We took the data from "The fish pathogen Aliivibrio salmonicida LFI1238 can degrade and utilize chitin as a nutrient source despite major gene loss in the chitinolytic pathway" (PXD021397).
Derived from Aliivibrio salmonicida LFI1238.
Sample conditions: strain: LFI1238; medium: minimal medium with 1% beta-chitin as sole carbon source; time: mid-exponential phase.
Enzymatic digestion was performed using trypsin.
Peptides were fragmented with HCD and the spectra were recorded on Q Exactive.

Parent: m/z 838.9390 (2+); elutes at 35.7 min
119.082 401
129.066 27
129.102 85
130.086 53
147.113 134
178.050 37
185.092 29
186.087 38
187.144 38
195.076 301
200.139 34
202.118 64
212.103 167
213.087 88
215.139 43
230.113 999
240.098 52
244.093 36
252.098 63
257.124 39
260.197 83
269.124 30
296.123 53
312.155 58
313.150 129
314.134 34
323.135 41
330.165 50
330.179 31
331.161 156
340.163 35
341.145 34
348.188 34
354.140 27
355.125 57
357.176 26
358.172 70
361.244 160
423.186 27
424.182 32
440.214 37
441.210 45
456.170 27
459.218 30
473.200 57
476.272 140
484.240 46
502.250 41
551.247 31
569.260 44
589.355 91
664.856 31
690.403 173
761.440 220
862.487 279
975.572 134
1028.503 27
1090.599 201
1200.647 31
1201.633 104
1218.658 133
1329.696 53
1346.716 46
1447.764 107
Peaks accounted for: 230.113 b2, 862.487 y8, 761.440 y7, 1090.599 y10, 690.403 y6, 212.103 b2-H2O, 361.244 y3, 331.161 b3, 476.272 y4, 147.113 y1, 975.572 y9, 1218.658 y11, 313.150 b3-H2O, 1447.764 y13, 1201.633 y11-NH3, 589.355 y5, 213.087 b2-NH3, 129.102 y1-H2O, 260.197 y2, 358.172 QTQ internal, 202.118 a2, 312.155 DLT-H2O internal, 473.200 TQQD internal, 130.086 y1-NH3, 1329.696 y12-NH3, 330.165 DLT internal, 1346.716 y12, 441.210 b4-H2O, 215.139 LT internal, 257.124 QQ internal, 187.144 LT-CO internal, 244.093 QD internal, 340.163 QTQ-H2O internal, 314.134 b3-NH3, 1200.647 y11-H2O, 664.856 y12-H2O^2, 459.218 b4, 357.176 QDL internal
Proposed peptide: TQTQQDLTATLDTLK
Probability correct: 0.99
Formula: C70H121N19O28; Mass error: +0.4 ppm; Bond coverage: 13 of 14; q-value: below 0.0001; Organism: Aliivibrio salmonicida; Residues the ladder does not order: T1-Q2